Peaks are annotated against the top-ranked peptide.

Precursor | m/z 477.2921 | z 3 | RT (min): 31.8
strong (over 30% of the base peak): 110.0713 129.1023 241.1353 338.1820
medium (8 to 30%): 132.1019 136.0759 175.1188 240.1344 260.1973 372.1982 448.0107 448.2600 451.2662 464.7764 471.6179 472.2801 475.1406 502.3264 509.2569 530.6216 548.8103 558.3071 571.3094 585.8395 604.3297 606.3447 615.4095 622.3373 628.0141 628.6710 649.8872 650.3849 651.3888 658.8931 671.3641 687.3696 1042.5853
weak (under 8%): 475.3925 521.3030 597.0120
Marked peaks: 132.1019 is y1 | 260.1973 is y2 | 502.3264 is y4 | 615.4095 is y5 | 651.3888 is y11++ | 129.1023 is b2++ | 687.3696 is b6 | 464.7764 is b8++ | 585.8395 is b10++ | 649.8872 is b11++ | 471.6179 is precursor-NH3+++ | 650.3849 is b11++ iso1
Likeliest peptide: KKEETAKLIEKL
Chance of being right: 99%
Mods: none
Monoisotopic mass: 1428.8552 Da
Bonds covered: 7 of 11
Protein match: Elongation factor 2 (EEF2, P13639)
Location: 308-319
Taxon: Homo sapiens
Order not fixed by the main ion series: E3-A6, I9-E10

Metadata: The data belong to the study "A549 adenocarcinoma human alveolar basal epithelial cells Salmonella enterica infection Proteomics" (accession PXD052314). Species in the dataset: Escherichia coli and Homo sapiens. Sample conditions: strain: A549; material: cells. The peptides were not produced by a protease digestion step. Instrument: Orbitrap Exploris 480, HCD.